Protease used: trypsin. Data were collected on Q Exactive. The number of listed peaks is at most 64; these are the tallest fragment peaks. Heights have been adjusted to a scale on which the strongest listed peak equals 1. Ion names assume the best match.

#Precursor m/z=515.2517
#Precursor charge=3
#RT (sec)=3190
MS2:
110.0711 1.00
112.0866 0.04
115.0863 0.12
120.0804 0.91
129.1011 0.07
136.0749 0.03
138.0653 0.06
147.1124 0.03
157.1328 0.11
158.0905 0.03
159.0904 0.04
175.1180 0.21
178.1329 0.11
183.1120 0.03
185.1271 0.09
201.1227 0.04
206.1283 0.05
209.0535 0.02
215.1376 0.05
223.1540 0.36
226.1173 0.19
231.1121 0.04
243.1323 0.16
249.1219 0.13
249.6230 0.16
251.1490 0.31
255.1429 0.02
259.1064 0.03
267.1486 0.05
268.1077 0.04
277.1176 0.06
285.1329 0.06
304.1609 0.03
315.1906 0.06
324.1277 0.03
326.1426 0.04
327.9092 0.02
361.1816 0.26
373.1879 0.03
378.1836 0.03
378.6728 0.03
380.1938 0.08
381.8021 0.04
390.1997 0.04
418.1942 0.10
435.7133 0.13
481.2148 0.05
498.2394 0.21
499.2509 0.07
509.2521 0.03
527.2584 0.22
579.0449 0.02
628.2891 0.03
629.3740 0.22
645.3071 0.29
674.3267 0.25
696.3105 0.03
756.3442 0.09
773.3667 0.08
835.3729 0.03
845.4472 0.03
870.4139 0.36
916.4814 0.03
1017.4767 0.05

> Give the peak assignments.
{"y1": 175.12, "y2": 304.16, "y3": 361.18, "y4": 498.24, "y4²⁺": 249.62, "y5": 645.31, "y6": 773.37, "y7": 870.41, "y7²⁺": 435.71, "y8": 1017.48, "b2": 251.15, "b3": 380.19, "b4": 527.26, "b5": 674.33, "y1-NH3": 158.09, "y4-NH3": 481.21, "y6-NH3": 756.34, "y6-H2O²⁺": 378.18, "y6-NH3²⁺": 378.67, "a2": 223.15, "internal LE-CO": 215.14, "internal PQ": 226.12, "internal LE": 243.13, "internal EF-CO": 249.12, "internal EF-H2O": 259.11, "internal EF": 277.12, "internal FH": 285.13, "internal HGE": 324.13, "internal FPQ": 373.19, "internal LEF": 390.20, "internal PQFHGE": 696.31, "immonium H": 110.07, "immonium R-NH3": 112.09, "immonium F": 120.08}

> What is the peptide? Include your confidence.
* HLEFFPQFHGER, 0.99

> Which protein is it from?
Precorrin-6Y C(5,15)-methyltransferase (Decarboxylating) (cobL, A0A0K2GAP8), residues 40 to 51.

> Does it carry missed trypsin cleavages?
Count: 0.

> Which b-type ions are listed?
b2, b3, b4 and b5.